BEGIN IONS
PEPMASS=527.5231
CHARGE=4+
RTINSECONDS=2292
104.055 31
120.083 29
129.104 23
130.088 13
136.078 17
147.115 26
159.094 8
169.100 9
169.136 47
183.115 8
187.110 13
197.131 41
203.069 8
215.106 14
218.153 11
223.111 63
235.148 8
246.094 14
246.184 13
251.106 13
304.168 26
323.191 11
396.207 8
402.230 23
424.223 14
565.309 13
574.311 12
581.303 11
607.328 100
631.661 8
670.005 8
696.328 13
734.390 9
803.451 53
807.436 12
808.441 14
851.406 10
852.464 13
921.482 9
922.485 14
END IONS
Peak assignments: 147.115 -> y1 +K, 246.184 -> y2 +V, 323.191 -> y6++, 424.223 -> y8++ +SN[Deamidated], 734.390 -> y14++, 574.311 -> y17+++ +GPV, 631.661 -> y19+++ +GD, 670.005 -> y20+++ +D, 215.106 -> b2 +VD, 129.104 -> y1-H2O, 130.088 -> y1-NH3, 187.110 -> a2
Potential peptides: {"VDGDGPVGHIVVDSN[Deamidated]GRGEVK": "strong"}
Modified residues: deamidation on N15 | Molecular formula: C88H143N27O33 | Theoretical neutral mass: 2106.0342 Da | Mass error: +13.8 ppm | Bond coverage: 8 of 20 | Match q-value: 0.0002 | Source protein: 33 kDa chaperonin (hslO, A0A5F0MN35) | Order taken from the database: G3-D4, G5-V7, G8-D13, S14-N15, G16-E19

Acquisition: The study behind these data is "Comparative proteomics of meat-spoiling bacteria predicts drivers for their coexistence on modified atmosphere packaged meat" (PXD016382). Sample details: material: bacterial cells; medium: meat simulation medium; time: exponential growth phase. Protein cleavage by trypsin. How were the spectra acquired? On Q Exactive HF-X, using HCD.